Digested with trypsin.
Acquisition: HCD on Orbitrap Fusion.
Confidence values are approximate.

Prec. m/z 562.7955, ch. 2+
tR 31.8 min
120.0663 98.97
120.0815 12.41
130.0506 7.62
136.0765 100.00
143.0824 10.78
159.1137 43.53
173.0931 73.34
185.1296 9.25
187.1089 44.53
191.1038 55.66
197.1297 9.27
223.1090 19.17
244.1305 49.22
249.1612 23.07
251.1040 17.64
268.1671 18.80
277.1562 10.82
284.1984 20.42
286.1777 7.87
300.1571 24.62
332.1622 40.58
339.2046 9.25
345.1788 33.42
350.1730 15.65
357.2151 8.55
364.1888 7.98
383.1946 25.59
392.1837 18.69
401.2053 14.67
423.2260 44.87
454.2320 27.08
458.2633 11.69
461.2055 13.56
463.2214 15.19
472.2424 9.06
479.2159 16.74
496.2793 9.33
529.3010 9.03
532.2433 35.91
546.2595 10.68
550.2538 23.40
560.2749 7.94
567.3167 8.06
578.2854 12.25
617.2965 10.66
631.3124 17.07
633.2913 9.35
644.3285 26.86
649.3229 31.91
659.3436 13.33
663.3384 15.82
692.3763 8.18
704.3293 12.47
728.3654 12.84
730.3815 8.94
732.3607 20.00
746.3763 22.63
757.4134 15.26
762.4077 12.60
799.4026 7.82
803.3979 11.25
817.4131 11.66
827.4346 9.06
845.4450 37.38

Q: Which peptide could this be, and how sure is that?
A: VSYLDALTAAT
Confidence: 99%

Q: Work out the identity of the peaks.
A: 120.07 -> y1 +T, 191.10 -> y2 +A, 187.11 -> b2 +VS, 350.17 -> b3 +Y, 578.29 -> b5 +LD, 649.32 -> b6 +A, 762.41 -> b7 +L, 173.09 -> y2-H2O, 244.13 -> y3-H2O, 345.18 -> y4-H2O, 458.26 -> y5-H2O, 529.30 -> y6-H2O, 644.33 -> y7-H2O, 757.41 -> y8-H2O, 332.16 -> b3-H2O, 560.27 -> b5-H2O, 631.31 -> b6-H2O, 845.45 -> b8-H2O, 159.11 -> a2, 143.08 -> internal AA, 185.13 -> internal AL, 223.11 -> internal SY-CO, 249.16 -> internal YL-CO, 251.10 -> internal SY, 268.17 -> internal ALT-H2O, 277.16 -> internal YL, 286.18 -> internal ALT, 300.16 -> internal LDA, 357.22 -> internal ALTA, 364.19 -> internal SYL, 392.18 -> internal YLD, 401.21 -> internal DALT, 463.22 -> internal YLDA, 479.22 -> internal SYLD, 136.08 -> immonium Y

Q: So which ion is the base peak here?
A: The peak at m/z 136.0765 is assigned to immonium Y, which represents the immonium ion of tyrosine.

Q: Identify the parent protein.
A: S-layer protein (KsCSTR_09970, A0A6G7GLF5, Kuenenia stuttgartiensis), residues 481 to 491.